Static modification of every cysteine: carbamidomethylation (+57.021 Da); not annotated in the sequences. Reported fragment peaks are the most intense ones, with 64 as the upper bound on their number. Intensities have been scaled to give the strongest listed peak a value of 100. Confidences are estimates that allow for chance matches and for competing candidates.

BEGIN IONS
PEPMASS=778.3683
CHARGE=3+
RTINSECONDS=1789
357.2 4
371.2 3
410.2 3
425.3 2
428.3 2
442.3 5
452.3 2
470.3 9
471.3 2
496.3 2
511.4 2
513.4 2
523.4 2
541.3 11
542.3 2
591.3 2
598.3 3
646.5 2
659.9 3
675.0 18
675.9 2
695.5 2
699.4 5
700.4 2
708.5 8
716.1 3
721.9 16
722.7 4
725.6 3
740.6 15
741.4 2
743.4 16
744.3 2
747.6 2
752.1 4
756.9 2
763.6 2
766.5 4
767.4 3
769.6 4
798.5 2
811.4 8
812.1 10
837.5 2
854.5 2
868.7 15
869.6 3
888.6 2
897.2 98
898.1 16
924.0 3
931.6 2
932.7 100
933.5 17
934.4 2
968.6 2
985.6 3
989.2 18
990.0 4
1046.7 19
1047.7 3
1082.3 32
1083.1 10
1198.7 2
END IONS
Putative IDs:
1. AVADIAGNAAMGCYGLVGMAHQR, probability 99%
PTMs: only the fixed ones
Calculated monoisotopic mass: 2332.0875 Da
Precursor mass error: -1.9 ppm
Explained intensity: 71%
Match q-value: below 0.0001
Protein match: Alkaline-shock protein (B2M23_10070, A0AAC9W3B1)
Organism: Eubacterium limosum
Residues whose order the peaks leave open: A1-V2, G12-Y14, G15-V17, G18-M19, A20-R23
Fragment assignments:
- 357.2: b4
- 442.3: a5
- 452.3: b5-18
- 470.3: b5
- 471.3: b5 isotope
- 511.4: y4
- 541.3: b6
- 542.3: b6 isotope
- 598.3: b7
- 675.0: y12^2
- 699.4: y6
- 700.4: y6 isotope
- 721.9: y21^3
- 740.6: y13^2
- 811.4: y15^2
- 868.7: y16^2
- 897.2: y17^2
- 932.7: y18^2
- 968.6: y9
- 985.6: b11
- 989.2: y19^2
- 1046.7: y20^2
- 1082.3: y21^2

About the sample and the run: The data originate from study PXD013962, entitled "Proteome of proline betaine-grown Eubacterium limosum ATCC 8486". Derived from Eubacterium limosum. Experimental condition: strain: ATCC 8486; material: cells; medium: defined medium with 50 mM proline betaine; treatment: growth substrate proline betaine. Digest: trypsin. MS used: Orbitrap Fusion. Fragment m/z values are accurate only to about 0.5.